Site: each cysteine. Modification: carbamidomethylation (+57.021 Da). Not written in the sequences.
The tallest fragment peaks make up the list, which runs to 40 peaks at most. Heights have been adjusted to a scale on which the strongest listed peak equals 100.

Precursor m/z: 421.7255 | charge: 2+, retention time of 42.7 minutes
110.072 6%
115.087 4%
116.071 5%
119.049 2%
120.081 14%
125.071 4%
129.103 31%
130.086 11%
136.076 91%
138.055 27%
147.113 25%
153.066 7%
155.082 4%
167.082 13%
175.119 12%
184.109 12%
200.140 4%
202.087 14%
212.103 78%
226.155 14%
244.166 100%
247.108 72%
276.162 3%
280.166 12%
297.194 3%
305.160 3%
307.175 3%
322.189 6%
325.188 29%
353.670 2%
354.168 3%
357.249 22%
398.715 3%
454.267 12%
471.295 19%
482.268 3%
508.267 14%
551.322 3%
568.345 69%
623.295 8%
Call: (pyro)-QYPNLPK
Confidence: 99%
Mods: cyclisation to pyroglutamate on the N-terminus
Formula: C40H59N9O11
Calculated mass: 841.4334 Da
Precursor error: +3.6 ppm
Intensity explained: 77%
Source protein: Glycine reductase complex proprotein GrdE2 (grdE-2, S6A1E5)
Neutral mass: 841.436 Da
Assigned peaks: 147.113 = y1, 244.166 = y2, 357.249 = y3, 471.295 = y4, 568.345 = y5, 129.103 = y1-18, 130.086 = y1-17, 226.155 = y2-18, 454.267 = y4-17, 551.322 = y5-17, 276.162 = y5-17^2, 247.108 = a2, 184.109 = int(PN-28), 212.103 = int(PN), 325.188 = int(PNL), 136.076 = imm(Y)

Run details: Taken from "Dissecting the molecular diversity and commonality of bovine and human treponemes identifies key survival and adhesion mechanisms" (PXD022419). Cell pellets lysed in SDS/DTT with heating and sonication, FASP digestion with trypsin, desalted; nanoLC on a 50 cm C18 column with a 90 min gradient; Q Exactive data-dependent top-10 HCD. The sample: organism: Treponema pedis; material: cell pellet. Protease used: trypsin. The mass spectrometer used for acquisition was Q Exactive.